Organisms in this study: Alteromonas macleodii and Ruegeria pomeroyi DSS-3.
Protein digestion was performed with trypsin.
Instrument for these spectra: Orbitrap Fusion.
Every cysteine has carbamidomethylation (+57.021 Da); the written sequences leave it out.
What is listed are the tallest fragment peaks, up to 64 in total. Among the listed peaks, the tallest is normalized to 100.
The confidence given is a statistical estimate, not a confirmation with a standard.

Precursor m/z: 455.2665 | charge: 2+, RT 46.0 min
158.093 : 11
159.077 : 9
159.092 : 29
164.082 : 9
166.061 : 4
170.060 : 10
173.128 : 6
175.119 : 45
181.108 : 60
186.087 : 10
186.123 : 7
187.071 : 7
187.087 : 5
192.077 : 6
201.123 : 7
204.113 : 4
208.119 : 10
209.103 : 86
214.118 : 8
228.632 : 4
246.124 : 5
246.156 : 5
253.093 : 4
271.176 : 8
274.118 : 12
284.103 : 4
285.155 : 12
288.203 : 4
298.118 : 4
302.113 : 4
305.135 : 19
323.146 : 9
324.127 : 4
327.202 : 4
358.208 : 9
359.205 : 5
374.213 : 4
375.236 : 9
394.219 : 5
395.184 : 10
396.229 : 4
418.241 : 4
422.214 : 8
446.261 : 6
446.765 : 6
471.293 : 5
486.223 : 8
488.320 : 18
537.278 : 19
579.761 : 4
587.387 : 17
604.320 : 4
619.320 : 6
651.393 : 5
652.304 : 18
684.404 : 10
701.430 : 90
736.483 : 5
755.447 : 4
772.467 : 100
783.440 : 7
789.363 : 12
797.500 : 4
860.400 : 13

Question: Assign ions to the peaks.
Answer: y1 = 175.119; y2 = 288.203; y3 = 375.236; y4 = 488.320; y5 = 587.387; y6 = 701.430; y7 = 772.467; b2 = 209.103; b3 = 323.146; b4 = 422.214; y1-17 = 158.093; y2-17 = 271.176; y3-17 = 358.208; y4-17 = 471.293; y6-17 = 684.404; y7-17 = 755.447; b3-18 = 305.135; b6-18 = 604.320; b7-18(2+) = 359.205; a2 = 181.108; a4 = 394.219; prec-18(2+) = 446.261; internal LS-28 = 173.128; internal AN = 186.087; internal NV-28 = 186.123; internal LS = 201.123; internal NV = 214.118; internal ANV = 285.155; internal NVL = 327.202; prec-18(2+) iso1 = 446.765

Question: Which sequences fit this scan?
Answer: HANVLSIR
Est. probability: 99%

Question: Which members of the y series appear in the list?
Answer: y1, y2, y3, y4, y5, y6 and y7.